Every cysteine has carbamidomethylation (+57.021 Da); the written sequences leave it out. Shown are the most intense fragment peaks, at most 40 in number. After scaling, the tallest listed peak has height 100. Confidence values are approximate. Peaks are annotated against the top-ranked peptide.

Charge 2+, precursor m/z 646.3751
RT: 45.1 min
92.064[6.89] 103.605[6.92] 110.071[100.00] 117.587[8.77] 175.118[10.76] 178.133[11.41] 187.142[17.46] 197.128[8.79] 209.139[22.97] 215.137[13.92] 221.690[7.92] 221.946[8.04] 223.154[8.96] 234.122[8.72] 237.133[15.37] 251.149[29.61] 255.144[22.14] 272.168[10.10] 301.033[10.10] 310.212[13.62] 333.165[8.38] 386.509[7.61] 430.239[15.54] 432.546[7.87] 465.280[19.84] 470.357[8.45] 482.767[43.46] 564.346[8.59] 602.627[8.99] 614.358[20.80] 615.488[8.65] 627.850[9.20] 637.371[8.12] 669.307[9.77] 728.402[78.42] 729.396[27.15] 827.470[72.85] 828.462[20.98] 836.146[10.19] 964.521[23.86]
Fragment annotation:
- 110.071: imm(H)
- 175.118: y1
- 187.142: a2
- 197.128: b2-H2O
- 209.139: int. HV-CO
- 215.137: b2
- 223.154: int. LH-CO
- 237.133: int. HV
- 251.149: int. LH
- 255.144: y2-NH3
- 272.168: y2
- 310.212: b3-H2O
- 430.239: y4
- 465.280: b4
- 482.767: y9^2
- 564.346: b5
- 614.358: y6
- 637.371: precursor-H2O^2
- 728.402: y7
- 827.470: y8
- 964.521: y9
Peptide call: LTLHVNALSAPR, 99%
Modifications: none
Calculated monoisotopic mass: 1290.7408 Da
Mass error: -4.0 ppm
Explained intensity: 74%
Backbone bonds with an ion: 8 of 11
Observed mass: 1290.736 Da
Order taken from the database: L1-T2, A7-L8, S9-A10

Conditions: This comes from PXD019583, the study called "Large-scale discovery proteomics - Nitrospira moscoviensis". Species: Nitrospira moscoviensis. Recorded for this sample: run type: fraction series; strain: M-1; genome: NZ_CP011801.1; material: cells; medium: NOB mineral salts medium with nitrite; setting: membrane bioreactor, steady state; extract: soluble protein fraction, high pH reversed-phase fractionated; fraction: high pH fraction 7. The protein sample was treated with trypsin for digestion. Instrument of acquisition: Q Exactive.